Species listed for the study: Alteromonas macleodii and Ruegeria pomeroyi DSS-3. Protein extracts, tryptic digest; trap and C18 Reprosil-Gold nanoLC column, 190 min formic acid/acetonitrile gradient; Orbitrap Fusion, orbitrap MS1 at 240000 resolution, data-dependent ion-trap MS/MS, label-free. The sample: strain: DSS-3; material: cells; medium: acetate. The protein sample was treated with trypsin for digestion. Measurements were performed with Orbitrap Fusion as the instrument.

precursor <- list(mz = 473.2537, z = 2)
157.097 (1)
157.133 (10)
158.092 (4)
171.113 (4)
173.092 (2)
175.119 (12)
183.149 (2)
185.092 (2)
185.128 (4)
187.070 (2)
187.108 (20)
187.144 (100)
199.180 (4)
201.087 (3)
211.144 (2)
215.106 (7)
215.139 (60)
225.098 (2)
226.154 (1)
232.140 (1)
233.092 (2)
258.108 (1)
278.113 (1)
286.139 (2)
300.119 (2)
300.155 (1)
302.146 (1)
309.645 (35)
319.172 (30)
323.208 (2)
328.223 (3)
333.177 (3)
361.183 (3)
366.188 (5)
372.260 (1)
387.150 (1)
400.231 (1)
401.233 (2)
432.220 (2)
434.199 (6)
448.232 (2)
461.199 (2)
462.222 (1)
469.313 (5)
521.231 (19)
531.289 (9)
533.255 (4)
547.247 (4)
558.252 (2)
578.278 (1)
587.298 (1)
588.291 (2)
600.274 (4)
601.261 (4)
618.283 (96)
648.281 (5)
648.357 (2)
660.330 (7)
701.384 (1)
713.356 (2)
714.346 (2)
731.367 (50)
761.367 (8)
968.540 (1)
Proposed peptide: TILPSDSGR
Confidence: 99%
Modified residues: none
Formula: C39H68N12O15
Calculated monoisotopic mass: 944.4927 Da
Mass error: +0.1 ppm
Share of listed intensity explained: 76%
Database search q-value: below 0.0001
Residues the ladder does not order: T1-I2
Explained peaks:
157.097 (1) internal PS-CO
157.133 (10) unassigned
158.092 (4) y1-NH3+
171.113 (4) unassigned
173.092 (2) unassigned
175.119 (12) y1+
183.149 (2) internal LP-CO
185.092 (2) internal PS
185.128 (4) unassigned
187.070 (2) unassigned
187.108 (20) unassigned
187.144 (100) a2+
199.180 (4) unassigned
201.087 (3) unassigned
211.144 (2) internal LP
215.106 (7) unassigned
215.139 (60) b2+
225.098 (2) unassigned
226.154 (1) unassigned
232.140 (1) y2+
233.092 (2) unassigned
258.108 (1) unassigned
278.113 (1) unassigned
286.139 (2) unassigned
300.119 (2) internal PSD
300.155 (1) unassigned
302.146 (1) y3-NH3+
309.645 (35) y6++
319.172 (30) y3+
323.208 (2) unassigned
328.223 (3) b3+
333.177 (3) unassigned
361.183 (3) unassigned
366.188 (5) y7++
372.260 (1) unassigned
387.150 (1) internal PSDS
400.231 (1) unassigned
401.233 (2) unassigned
432.220 (2) unassigned
434.199 (6) y4+
448.232 (2) unassigned
461.199 (2) unassigned
462.222 (1) unassigned
469.313 (5) unassigned
521.231 (19) y5+
531.289 (9) unassigned
533.255 (4) unassigned
547.247 (4) unassigned
558.252 (2) unassigned
578.278 (1) unassigned
587.298 (1) unassigned
588.291 (2) unassigned
600.274 (4) y6-H2O+
601.261 (4) y6-NH3+
618.283 (96) y6+
648.281 (5) unassigned
648.357 (2) unassigned
660.330 (7) unassigned
701.384 (1) unassigned
713.356 (2) y7-H2O+
714.346 (2) y7-NH3+
731.367 (50) y7+
761.367 (8) unassigned
968.540 (1) unassigned
Likely also present: ALIDAEGEK, 2+, precursor 473.25. Ions: 185.128 b2+, 333.177 y3+, 462.222 y4+, 533.255 y5+, 648.281 y6+, 761.367 y7+